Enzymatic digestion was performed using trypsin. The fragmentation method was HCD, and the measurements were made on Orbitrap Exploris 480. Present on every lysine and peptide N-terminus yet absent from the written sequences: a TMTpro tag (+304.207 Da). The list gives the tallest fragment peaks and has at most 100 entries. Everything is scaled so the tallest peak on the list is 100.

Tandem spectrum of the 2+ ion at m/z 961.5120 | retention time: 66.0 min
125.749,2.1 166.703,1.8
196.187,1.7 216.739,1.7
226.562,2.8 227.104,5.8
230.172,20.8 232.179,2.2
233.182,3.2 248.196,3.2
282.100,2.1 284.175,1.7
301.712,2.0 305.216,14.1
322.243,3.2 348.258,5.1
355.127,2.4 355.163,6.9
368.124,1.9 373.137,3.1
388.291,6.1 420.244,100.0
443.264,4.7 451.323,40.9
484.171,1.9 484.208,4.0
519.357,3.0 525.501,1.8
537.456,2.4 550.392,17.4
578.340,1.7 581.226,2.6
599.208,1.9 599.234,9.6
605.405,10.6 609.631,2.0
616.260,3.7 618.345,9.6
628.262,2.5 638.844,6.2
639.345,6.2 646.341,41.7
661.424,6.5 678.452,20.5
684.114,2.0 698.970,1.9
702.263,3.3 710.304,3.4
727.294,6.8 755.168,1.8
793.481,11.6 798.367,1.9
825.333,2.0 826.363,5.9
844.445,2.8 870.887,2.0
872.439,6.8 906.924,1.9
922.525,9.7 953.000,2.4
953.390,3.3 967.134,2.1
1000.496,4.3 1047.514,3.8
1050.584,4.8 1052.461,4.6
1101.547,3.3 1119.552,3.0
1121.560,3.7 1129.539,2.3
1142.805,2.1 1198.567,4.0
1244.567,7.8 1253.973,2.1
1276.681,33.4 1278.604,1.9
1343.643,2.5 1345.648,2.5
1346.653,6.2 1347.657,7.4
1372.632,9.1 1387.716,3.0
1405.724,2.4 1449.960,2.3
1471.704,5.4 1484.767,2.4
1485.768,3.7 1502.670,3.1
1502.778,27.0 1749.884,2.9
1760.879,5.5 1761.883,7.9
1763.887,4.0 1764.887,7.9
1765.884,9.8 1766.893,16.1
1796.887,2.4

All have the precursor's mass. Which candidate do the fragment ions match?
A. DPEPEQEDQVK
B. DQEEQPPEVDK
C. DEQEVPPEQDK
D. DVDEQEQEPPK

Answer: A
Match counts for b and y ions: 18 for A, 4 for B, 4 for C and 4 for D.

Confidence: 99%
Peak identities: b(1) at 420.244, b(3) at 646.341, y(1) at 451.323, y(8) at 1276.681, y(10) at 1502.778, y(3) at 678.452, y(2) at 550.392, cleaved tag at 305.216, y(4) at 793.481, y(5) at 922.525, PEQED internal at 599.234, a(3) at 618.345, b(9) at 1372.632, b(8) at 1244.567, PEQ internal at 355.163, PEQEDQ internal at 727.294, b(5) at 872.439, y(3)-NH3 at 661.424, y(8)++ 13C at 639.345, y(8)++ at 638.844, PE internal at 227.104, b(10) at 1471.704, y(6) at 1050.584, b(6) at 1000.496, EPEQ internal at 484.208, y(10)-H2O 13C at 1485.768, PEPEQE internal at 710.304, a(7) at 1101.547, QED internal at 373.137, y(9)-H2O at 1387.716, a(5) at 844.445, QED-H2O internal at 355.127, y(10)-H2O at 1484.767, y(9) at 1405.724, precursor-NH3++ at 953.000, b(7) at 1129.539